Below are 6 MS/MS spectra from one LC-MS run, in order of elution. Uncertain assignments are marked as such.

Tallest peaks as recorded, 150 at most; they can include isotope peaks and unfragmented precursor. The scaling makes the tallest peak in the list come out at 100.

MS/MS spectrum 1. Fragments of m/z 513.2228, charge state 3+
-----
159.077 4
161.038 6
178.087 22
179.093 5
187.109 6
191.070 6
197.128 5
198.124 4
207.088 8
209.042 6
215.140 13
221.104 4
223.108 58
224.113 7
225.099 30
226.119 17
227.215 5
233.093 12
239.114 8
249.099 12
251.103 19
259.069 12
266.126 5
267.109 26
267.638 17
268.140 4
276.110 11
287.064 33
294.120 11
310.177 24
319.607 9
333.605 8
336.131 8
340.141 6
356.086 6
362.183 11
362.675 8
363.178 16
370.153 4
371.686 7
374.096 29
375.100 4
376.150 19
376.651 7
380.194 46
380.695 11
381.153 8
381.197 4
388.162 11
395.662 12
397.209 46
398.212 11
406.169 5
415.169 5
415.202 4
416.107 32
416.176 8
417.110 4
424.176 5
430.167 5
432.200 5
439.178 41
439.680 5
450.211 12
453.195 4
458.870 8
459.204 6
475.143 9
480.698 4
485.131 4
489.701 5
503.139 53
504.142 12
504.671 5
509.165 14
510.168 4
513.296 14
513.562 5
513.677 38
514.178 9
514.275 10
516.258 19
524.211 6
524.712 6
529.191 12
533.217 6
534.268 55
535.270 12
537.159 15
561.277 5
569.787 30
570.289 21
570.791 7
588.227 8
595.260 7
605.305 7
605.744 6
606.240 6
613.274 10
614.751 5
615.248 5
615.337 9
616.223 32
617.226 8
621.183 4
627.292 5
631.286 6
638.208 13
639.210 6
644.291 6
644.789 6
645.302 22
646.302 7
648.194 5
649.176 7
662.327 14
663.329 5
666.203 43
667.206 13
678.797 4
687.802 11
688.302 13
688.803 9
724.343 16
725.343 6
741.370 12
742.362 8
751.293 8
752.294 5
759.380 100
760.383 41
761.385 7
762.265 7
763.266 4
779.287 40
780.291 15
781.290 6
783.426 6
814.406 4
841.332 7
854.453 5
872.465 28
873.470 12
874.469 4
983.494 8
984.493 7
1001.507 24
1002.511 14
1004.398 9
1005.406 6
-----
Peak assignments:
- y2 +YK, 310.177
- y3 +S, 397.209
- y4 +H, 534.268
- y4++, 267.638
- y5 +Q, 662.327
- y6 +P, 759.380
- y6++, 380.194
- y7 +L, 872.465
- y8 +E, 1001.507
- y9++ +H, 569.787
- y10++ +C[+45.9877], 644.291
- y11++ +S, 687.802
- y11+++, 458.870
- b2 +YS, 251.103
- b4 +C[+45.9877]H, 537.159
- b5 +E, 666.203
- b5++, 333.605
- b6 +L, 779.287
- b8 +PQ, 1004.398
- b10++ +HS, 614.751
- y4-H2O, 516.258
- y5-NH3, 645.302
- y6-H2O, 741.370
- y7-H2O, 854.453
- y8-H2O, 983.494
- y9-NH3++, 561.277
- y11-H2O++, 678.797
- b2-H2O, 233.093
- b5-H2O, 648.194
- b10-H2O++, 605.744
- b10-NH3++, 606.240
- a2, 223.108
- a4, 509.165
- a5, 638.208
- a6, 751.293
- PQ-CO internal, 198.124
- HS-H2O internal, 207.088
- HS internal, 225.099
- PQ internal, 226.119
- HE-CO internal, 239.114
- HE-H2O internal, 249.099
- C[+45.9877]H-CO internal, 259.069
- QH internal, 266.126
- HE internal, 267.109
- C[+45.9877]H internal, 287.064
- SC[+45.9877]H-H2O internal, 356.086
- PQH internal, 363.178
- HSY-H2O internal, 370.153
- SC[+45.9877]H internal, 374.096
- HSY internal, 388.162
- C[+45.9877]HE internal, 416.107
- PQHS internal, 450.211
- SC[+45.9877]HE internal, 503.139
- C[+45.9877]HEL internal, 529.191
- PQHSY internal, 613.274
- a2 isotope, 224.113
- y4++ isotope, 268.140
- SC[+45.9877]H internal isotope, 375.100
- y6++ isotope, 380.695
- y6++ 2nd isotope, 381.197
- y3 isotope, 398.212
- C[+45.9877]HE internal isotope, 417.110
- y11+++ isotope, 459.204
- SC[+45.9877]HE internal isotope, 504.142
- a4 isotope, 510.168
- y4 isotope, 535.270
- y9++ isotope, 570.289
- y9++ 2nd isotope, 570.791
- b10++ isotope, 615.248
- a5 isotope, 639.210
- y10++ isotope, 644.789
- y5-NH3 isotope, 646.302
- y5 isotope, 663.329
- b5 isotope, 667.206
- y11++ isotope, 688.302
- y11++ 2nd isotope, 688.803
- a6 isotope, 752.294
- y6 isotope, 760.383
- y6 2nd isotope, 761.385
- b6 isotope, 780.291
- b6 2nd isotope, 781.290
- y7 isotope, 873.470
- y7 2nd isotope, 874.469
- y8-H2O isotope, 984.493
- y8 isotope, 1002.511
- b8 isotope, 1005.406
First choice: YSC[+45.9877]HELPQHSYK (probable, 90%)

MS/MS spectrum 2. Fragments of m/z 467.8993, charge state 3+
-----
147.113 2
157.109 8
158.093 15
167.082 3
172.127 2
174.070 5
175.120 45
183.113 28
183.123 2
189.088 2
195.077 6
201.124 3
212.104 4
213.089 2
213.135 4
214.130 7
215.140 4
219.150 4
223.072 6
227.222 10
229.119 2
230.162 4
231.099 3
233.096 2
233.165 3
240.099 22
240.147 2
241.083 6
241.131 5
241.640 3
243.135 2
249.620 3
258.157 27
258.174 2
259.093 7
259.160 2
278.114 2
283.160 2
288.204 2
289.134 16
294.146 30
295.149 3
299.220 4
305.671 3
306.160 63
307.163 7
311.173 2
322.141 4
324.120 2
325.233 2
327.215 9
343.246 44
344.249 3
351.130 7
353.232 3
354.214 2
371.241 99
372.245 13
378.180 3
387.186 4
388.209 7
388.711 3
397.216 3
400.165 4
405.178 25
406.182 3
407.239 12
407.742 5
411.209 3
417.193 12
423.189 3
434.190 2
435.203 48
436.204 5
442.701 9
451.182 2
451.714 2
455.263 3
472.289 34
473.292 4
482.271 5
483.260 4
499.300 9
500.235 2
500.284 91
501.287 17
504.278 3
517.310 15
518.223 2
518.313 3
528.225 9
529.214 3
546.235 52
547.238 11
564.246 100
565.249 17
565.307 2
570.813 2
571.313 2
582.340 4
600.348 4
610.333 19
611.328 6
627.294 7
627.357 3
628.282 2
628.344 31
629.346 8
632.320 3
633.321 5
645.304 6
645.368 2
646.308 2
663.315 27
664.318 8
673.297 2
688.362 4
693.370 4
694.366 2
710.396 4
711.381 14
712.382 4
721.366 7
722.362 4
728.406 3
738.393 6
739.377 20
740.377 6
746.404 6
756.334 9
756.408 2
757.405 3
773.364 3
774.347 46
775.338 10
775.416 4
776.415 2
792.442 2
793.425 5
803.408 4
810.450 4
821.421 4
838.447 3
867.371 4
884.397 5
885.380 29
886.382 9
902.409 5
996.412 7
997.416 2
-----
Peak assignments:
- y1 +R, 175.120
- y2 +M, 306.160
- y3 +E, 435.203
- y4 +E, 564.246
- y5 +V, 663.315
- y6 +Q[Ammonia-loss], 774.347
- y7 +Q, 902.409
- b2 +RT, 258.157
- b3 +L, 371.241
- b4 +E, 500.284
- b5 +Q, 628.344
- b6 +Q[Ammonia-loss], 739.377
- b7 +V, 838.447
- y1-H2O, 157.109
- y1-NH3, 158.093
- y2-NH3, 289.134
- y3-H2O, 417.193
- y4-H2O, 546.235
- y5-H2O, 645.304
- y6-H2O, 756.334
- y7-H2O, 884.397
- y7-NH3, 885.380
- y7-H2O++, 442.701
- b2-H2O, 240.147
- b2-NH3, 241.131
- b3-H2O, 353.232
- b3-NH3, 354.214
- b4-H2O, 482.271
- b4-NH3, 483.260
- b4-H2O++, 241.640
- b5-H2O, 610.333
- b5-H2O++, 305.671
- b6-H2O, 721.366
- b7-NH3, 821.421
- b7-NH3++, 411.209
- a2, 230.162
- a3, 343.246
- a4, 472.289
- a5, 600.348
- a6, 711.381
- a7, 810.450
- VE-CO internal, 201.124
- QQ[Ammonia-loss]-CO internal, 212.104
- TL internal, 215.140
- VE internal, 229.119
- EE-CO internal, 231.099
- QQ[Ammonia-loss] internal, 240.099
- EE-H2O internal, 241.083
- LE internal, 243.135
- EE internal, 259.093
- b2 isotope, 259.160
- y2 isotope, 307.163
- a3 isotope, 344.249
- b3 isotope, 372.245
- y3 isotope, 436.204
- a4 isotope, 473.292
- b4 isotope, 501.287
- y4-H2O isotope, 547.238
- y4 isotope, 565.249
- b5 isotope, 629.346
- y5-H2O isotope, 646.308
- y5 isotope, 664.318
- a6 isotope, 712.382
- b6 isotope, 740.377
- y7-NH3 isotope, 886.382
First choice: RTLEQQ[Ammonia-loss]VEEMR (favoured, 75%)

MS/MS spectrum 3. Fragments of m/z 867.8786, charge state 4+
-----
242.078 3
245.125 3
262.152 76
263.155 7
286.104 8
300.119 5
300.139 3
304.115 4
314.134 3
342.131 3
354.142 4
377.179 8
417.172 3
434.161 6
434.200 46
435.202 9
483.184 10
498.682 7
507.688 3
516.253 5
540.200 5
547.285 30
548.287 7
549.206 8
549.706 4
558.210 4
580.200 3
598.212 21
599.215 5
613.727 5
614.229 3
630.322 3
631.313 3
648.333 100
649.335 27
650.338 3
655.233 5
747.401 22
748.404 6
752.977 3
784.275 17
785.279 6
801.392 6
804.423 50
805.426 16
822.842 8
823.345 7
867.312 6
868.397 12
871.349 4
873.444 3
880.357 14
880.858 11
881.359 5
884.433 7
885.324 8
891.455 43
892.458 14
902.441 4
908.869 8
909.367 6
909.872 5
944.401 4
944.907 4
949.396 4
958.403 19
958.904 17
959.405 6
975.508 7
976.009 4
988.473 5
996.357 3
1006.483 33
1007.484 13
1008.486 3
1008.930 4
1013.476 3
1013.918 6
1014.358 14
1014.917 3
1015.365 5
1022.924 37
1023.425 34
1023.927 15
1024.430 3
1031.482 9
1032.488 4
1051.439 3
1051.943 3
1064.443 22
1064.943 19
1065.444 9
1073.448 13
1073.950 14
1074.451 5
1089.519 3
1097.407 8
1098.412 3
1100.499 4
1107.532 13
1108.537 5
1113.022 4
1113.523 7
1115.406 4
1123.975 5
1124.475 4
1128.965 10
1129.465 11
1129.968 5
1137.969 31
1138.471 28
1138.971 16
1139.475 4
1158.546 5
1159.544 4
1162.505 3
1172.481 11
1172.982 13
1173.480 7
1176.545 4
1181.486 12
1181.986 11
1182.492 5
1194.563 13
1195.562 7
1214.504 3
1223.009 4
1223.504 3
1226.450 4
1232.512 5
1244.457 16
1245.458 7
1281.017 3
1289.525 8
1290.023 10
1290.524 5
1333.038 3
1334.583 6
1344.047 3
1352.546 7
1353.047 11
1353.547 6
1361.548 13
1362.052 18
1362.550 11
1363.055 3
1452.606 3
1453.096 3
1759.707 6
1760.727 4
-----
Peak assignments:
- y2 +SR, 262.152
- y3 +D, 377.179
- y4 +G, 434.200
- y5 +L, 547.285
- y6 +T, 648.333
- y7 +V, 747.401
- y8 +G, 804.423
- y9 +S, 891.455
- y10 +D, 1006.483
- y11 +T, 1107.532
- y12 +S, 1194.563
- b3 +HSE, 354.142
- b4 +E, 483.184
- b5 +N[Deamidated], 598.212
- b6 +G, 655.233
- b7 +E, 784.275
- b8 +T, 885.324
- b9 +E, 1014.358
- b9++, 507.688
- b10 +T, 1115.406
- b10++, 558.210
- b11 +E, 1244.457
- b14++ +PFR, 822.842
- y2-NH3, 245.125
- y4-NH3, 417.172
- y6-H2O, 630.322
- y9-H2O, 873.444
- y10-H2O, 988.473
- y11-H2O, 1089.519
- y12-H2O, 1176.545
- b5-H2O, 580.200
- b8-H2O++, 434.161
- b9-H2O, 996.357
- b9-H2O++, 498.682
- b10-H2O, 1097.407
- b10-H2O++, 549.206
- b11-H2O, 1226.450
- b11-H2O++, 613.727
- b17-NH3++, 949.396
- b18-NH3++, 1013.918
- b19-NH3++, 1064.443
- b20-NH3++, 1128.965
- b21-NH3++, 1172.481
- b22-NH3++, 1223.009
- b25-NH3++, 1352.546
- b27-NH3++, 1452.606
- STD-H2O internal, 286.104
- STD internal, 304.115
- y2 isotope, 263.155
- y4 isotope, 435.202
- y5 isotope, 548.287
- b10-H2O++ isotope, 549.706
- b5 isotope, 599.215
- b11-H2O++ isotope, 614.229
- y6 isotope, 649.335
- y6 2nd isotope, 650.338
- y7 isotope, 748.404
- b7 isotope, 785.279
- y8 isotope, 805.426
- b14++ isotope, 823.345
- y9 isotope, 892.458
- y10 isotope, 1007.484
- y10 2nd isotope, 1008.486
- b9 isotope, 1015.365
- b19-NH3++ isotope, 1064.943
- b19-NH3++ 2nd isotope, 1065.444
- b10-H2O isotope, 1098.412
- y11 isotope, 1108.537
- b20-NH3++ isotope, 1129.465
- b20-NH3++ 2nd isotope, 1129.968
- b21-NH3++ isotope, 1172.982
- b21-NH3++ 2nd isotope, 1173.480
- y12 isotope, 1195.562
- b22-NH3++ isotope, 1223.504
- b11 isotope, 1245.458
- b25-NH3++ isotope, 1353.047
- b25-NH3++ 2nd isotope, 1353.547
- b27-NH3++ isotope, 1453.096
First choice: HSEEN[Deamidated]GETETEPFRNGVETESTDSGVTLGDSR as its M+1 isotope (probable, 90%)
Formula: C139H215N41O63
Matched intensity: 62%
Stretches of unproven order: H1-E3, P12-R14, N15-E20, S31-R32

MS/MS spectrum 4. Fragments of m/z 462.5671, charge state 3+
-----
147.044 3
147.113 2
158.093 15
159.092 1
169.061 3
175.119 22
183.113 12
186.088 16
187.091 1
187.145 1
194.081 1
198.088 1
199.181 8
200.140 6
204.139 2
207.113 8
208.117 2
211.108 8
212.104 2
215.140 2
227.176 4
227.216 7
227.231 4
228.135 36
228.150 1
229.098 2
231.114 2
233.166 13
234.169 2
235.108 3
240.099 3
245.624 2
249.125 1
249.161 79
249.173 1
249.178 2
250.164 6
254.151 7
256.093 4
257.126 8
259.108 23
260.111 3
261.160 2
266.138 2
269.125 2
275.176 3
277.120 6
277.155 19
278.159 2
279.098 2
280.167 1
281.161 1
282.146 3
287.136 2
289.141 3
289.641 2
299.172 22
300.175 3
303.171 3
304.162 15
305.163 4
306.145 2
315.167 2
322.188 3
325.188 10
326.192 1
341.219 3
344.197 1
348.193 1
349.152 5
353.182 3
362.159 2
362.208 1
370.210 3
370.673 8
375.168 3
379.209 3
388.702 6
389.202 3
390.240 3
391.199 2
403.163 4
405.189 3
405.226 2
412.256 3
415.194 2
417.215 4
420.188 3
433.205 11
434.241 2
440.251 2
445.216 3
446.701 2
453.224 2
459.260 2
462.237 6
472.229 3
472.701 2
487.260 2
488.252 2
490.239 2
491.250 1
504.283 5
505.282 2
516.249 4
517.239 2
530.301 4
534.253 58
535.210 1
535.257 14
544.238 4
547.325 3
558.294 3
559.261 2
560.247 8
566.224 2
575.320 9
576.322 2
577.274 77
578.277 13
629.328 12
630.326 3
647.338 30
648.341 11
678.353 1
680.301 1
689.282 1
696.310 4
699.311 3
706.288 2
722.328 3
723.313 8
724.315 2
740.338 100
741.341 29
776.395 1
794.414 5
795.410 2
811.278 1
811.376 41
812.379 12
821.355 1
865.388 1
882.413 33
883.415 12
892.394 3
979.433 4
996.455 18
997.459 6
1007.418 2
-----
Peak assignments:
- y1 +R, 175.119
- y2 +F, 322.188
- y3 +G, 379.209
- y5 +DT[Dehydrated], 577.274
- y5++, 289.141
- y6 +Y, 740.338
- y6++, 370.673
- y7 +A, 811.376
- y8 +A, 882.413
- y9 +N, 996.455
- b2 +YI, 277.155
- b3 +L, 390.240
- b4 +N, 504.283
- b5 +A, 575.320
- y1-NH3, 158.093
- y4-NH3, 445.216
- y5-H2O, 559.261
- y5-NH3, 560.247
- y6-H2O, 722.328
- y6-NH3, 723.313
- y6-NH3++, 362.159
- y8-NH3, 865.388
- y9-NH3, 979.433
- b4-NH3, 487.260
- b5-NH3, 558.294
- b6-NH3, 629.328
- a2, 249.161
- a5, 547.325
- NA internal, 186.088
- IL-CO internal, 199.181
- LN-CO internal, 200.140
- AY-CO internal, 207.113
- IL internal, 227.176
- LN internal, 228.135
- AY internal, 235.108
- DT[Dehydrated]G internal, 256.093
- NAA internal, 257.126
- YD internal, 279.098
- LNA internal, 299.172
- AAY internal, 306.145
- ILN internal, 341.219
- LNAA internal, 370.210
- DT[Dehydrated]GF internal, 403.163
- ILNA internal, 412.256
- NAAY internal, 420.188
- NA internal isotope, 187.091
- AY-CO internal isotope, 208.117
- a2 isotope, 250.164
- b2 isotope, 278.159
- y5++ isotope, 289.641
- LNA internal isotope, 300.175
- b4 isotope, 505.282
- b5 isotope, 576.322
- y5 isotope, 578.277
- b6-NH3 isotope, 630.326
- y6-NH3 isotope, 724.315
- y6 isotope, 741.341
- y7 isotope, 812.379
- y8 isotope, 883.415
- y9 isotope, 997.459
First choice: YILNAAYDT[Dehydrated]GFR (favoured, 80%); alternatively YILNAAYD[Dehydrated]TGFR (outside chance, 10%)
Too few site-determining ions to place the modification firmly.

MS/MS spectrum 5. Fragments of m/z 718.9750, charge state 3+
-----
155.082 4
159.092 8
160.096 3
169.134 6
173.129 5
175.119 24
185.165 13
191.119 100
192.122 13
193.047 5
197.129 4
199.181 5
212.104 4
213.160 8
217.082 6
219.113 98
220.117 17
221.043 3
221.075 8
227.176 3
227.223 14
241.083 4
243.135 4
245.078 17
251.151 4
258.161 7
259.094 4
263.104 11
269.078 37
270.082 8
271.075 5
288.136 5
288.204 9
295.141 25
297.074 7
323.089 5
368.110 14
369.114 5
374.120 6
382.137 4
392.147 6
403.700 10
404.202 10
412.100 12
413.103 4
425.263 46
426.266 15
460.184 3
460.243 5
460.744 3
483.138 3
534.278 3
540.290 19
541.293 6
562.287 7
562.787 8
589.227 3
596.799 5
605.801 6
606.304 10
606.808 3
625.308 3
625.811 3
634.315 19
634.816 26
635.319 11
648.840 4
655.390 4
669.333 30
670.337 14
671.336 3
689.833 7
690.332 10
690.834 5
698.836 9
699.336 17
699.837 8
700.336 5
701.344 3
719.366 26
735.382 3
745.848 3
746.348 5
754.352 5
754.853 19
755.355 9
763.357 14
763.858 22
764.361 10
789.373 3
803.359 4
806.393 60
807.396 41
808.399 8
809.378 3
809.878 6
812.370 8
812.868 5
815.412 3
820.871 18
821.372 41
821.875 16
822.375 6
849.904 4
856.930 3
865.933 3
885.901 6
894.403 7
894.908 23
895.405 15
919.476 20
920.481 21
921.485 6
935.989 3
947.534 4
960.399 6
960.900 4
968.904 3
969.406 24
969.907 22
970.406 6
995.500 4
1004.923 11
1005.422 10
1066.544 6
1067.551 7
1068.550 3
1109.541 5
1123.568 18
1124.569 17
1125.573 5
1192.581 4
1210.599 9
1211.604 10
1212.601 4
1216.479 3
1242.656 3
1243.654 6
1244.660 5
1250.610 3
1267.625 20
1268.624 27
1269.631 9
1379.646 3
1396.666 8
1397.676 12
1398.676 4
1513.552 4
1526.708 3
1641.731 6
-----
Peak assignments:
- y1 +R, 175.119
- y2 +L, 288.204
- y3 +H, 425.263
- y4 +D, 540.290
- y5 +E, 669.333
- y6 +H, 806.393
- y6++, 403.700
- y7 +I, 919.476
- y7++, 460.243
- y8 +F, 1066.544
- y9 +G, 1123.568
- y9++, 562.287
- y10 +S, 1210.599
- y10++, 605.801
- y11 +G, 1267.625
- y11++, 634.315
- y12 +E, 1396.666
- y12++, 698.836
- y13++ +E, 763.357
- y14++ +D, 820.871
- y15++ +F, 894.403
- y16++ +C[+45.9877], 968.904
- b2 +FA, 219.113
- b3 +C[+45.9877], 368.110
- y6-NH3, 789.373
- y10-H2O, 1192.581
- y10-H2O++, 596.799
- y11-H2O++, 625.308
- y12-NH3, 1379.646
- y12-H2O++, 689.833
- y13-H2O++, 754.352
- y16-NH3++, 960.399
- a2, 191.119
- AC[+45.9877]-CO internal, 193.047
- DE-CO internal, 217.082
- AC[+45.9877] internal, 221.043
- EE-H2O internal, 241.083
- DE internal, 245.078
- IH internal, 251.151
- EE internal, 259.094
- FD internal, 263.104
- C[+45.9877]F-CO internal, 269.078
- C[+45.9877]F internal, 297.074
- DEE internal, 374.120
- HED internal, 382.137
- FDE internal, 392.147
- C[+45.9877]FD internal, 412.100
- AC[+45.9877]FD internal, 483.138
- a2 isotope, 192.122
- b2 isotope, 220.117
- C[+45.9877]F-CO internal isotope, 270.082
- b3 isotope, 369.114
- y6++ isotope, 404.202
- C[+45.9877]FD internal isotope, 413.103
- y3 isotope, 426.266
- y7++ isotope, 460.744
- y4 isotope, 541.293
- y9++ isotope, 562.787
- y11-H2O++ isotope, 625.811
- y11++ isotope, 634.816
- y11++ 2nd isotope, 635.319
- y5 isotope, 670.337
- y5 2nd isotope, 671.336
- y12-H2O++ isotope, 690.332
- y12-H2O++ 2nd isotope, 690.834
- y13++ isotope, 763.858
- y13++ 2nd isotope, 764.361
- y6 isotope, 807.396
- y6 2nd isotope, 808.399
- y7 isotope, 920.481
- y7 2nd isotope, 921.485
- y16-NH3++ isotope, 960.900
- y8 isotope, 1067.551
- y8 2nd isotope, 1068.550
- y9 isotope, 1124.569
- y9 2nd isotope, 1125.573
- y10 isotope, 1211.604
- y10 2nd isotope, 1212.601
- y11 isotope, 1268.624
- y11 2nd isotope, 1269.631
- y12 isotope, 1397.676
- y12 2nd isotope, 1398.676
First choice: FAC[+45.9877]FDEEGSGFIHEDHLR (probable, 90%)

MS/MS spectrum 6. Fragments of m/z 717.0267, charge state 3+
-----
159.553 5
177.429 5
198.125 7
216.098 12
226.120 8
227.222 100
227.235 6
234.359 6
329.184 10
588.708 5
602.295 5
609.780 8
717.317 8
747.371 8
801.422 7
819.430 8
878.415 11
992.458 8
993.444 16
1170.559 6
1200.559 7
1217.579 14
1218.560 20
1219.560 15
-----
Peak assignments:
- y6, 747.371
- y7 +M, 878.415
- y8 +N[Deamidated], 993.444
- y10 +PQ, 1218.560
- y10++, 609.780
- b2 +TN, 216.098
- b3 +L, 329.184
- y10-H2O, 1200.559
- b7-NH3, 801.422
- y10 isotope, 1219.560
First choice: TNLIVNYLPQN[Deamidated]MSQDELR (favoured, 70%); alternatively TNLIVN[Deamidated]YLPQNMSQDELR (outside chance, 10%); alternatively TNLIVNYLPQ[Deamidated]NMSQDELR (outside chance, 5%)

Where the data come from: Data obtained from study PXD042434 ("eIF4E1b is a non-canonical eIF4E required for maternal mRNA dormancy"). Sample species: Danio rerio. Enzyme: trypsin. Method used for fragmentation: HCD.